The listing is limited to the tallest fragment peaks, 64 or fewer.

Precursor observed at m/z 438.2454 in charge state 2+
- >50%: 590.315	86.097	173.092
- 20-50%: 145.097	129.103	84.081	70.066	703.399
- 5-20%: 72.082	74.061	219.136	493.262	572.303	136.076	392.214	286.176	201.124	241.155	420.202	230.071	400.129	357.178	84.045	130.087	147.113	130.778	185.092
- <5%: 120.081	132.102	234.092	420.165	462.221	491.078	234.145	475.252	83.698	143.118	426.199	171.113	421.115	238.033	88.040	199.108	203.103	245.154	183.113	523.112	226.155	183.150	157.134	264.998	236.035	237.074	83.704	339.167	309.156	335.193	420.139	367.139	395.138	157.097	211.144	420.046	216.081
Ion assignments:
70.07: imm. P
74.06: a1
84.08: imm. K-17
86.10: imm. L/I
129.10: y1-18
130.09: y1-17
145.10: a2
147.11: y1
171.11: int PT-28
173.09: b2
183.15: int LP-28
199.11: int PT
211.14: int LP
234.15: y2
286.18: b3
335.19: y3
357.18: int PTGT
392.21: y4
475.25: y5-18
493.26: y5
572.30: y6-18
590.32: y6
703.40: y7
Rank 1: TALPTGTSK (99%)
Formula: C37H66N10O14
Calculated monoisotopic mass: 874.4760 Da
Bond coverage: 7 of 8
Taxon: Homo sapiens
Measured neutral mass: 874.476 Da
Stretches of unproven order: T1-A2

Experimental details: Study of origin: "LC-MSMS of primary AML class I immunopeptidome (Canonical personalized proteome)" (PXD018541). The sample is from Homo sapiens. Sample conditions: material: leukemic blasts; clinical group: acute myeloid leukemia; extract: MHC class I peptides. The samples were not digested with a protease. MS/MS acquired on Q Exactive HF.